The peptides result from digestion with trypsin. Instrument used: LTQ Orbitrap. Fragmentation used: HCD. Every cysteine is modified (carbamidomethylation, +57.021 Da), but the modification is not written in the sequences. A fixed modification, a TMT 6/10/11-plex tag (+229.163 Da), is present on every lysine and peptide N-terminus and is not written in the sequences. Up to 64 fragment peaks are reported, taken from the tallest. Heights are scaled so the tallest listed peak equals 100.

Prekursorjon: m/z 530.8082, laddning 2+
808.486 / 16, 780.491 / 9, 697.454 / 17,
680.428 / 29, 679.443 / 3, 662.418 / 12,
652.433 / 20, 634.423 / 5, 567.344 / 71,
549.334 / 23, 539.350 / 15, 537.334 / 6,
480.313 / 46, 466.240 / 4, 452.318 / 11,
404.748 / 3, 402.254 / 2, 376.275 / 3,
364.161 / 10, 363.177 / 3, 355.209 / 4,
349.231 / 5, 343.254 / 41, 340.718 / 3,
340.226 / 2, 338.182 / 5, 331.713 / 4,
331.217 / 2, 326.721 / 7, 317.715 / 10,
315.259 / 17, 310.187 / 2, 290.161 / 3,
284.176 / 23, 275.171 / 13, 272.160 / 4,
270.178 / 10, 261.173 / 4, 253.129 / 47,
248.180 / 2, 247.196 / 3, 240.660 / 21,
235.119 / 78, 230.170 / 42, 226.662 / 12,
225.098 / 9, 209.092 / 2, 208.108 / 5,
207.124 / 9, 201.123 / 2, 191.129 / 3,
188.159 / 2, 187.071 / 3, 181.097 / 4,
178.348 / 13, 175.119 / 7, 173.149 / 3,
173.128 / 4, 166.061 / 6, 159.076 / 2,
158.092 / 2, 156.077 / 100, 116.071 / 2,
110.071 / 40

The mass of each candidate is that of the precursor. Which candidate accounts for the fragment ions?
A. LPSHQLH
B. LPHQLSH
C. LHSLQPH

Option: C; peptide: LHSLQPH. Series b and y, matched ions: 2 for A, 2 for B and 9 for C.

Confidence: 95%
Fragment ions:
110.07,imm H
156.08,y1
173.13,int(SL-CO)
201.12,int(SL)
225.10,int(HS)
230.17,cleaved tag
235.12,y2-H2O
253.13,y2
315.26,a1
331.71,b4-H2O 2+
338.18,int(HSL)
340.72,b4 2+
343.25,b1
363.18,y3-H2O
364.16,y3-NH3
404.75,b5 2+
452.32,a2
466.24,int(HSLQ)
480.31,b2
539.35,a3
549.33,b3-H2O
567.34,b3
652.43,a4
662.42,b4-H2O
680.43,b4
780.49,a5
808.49,b5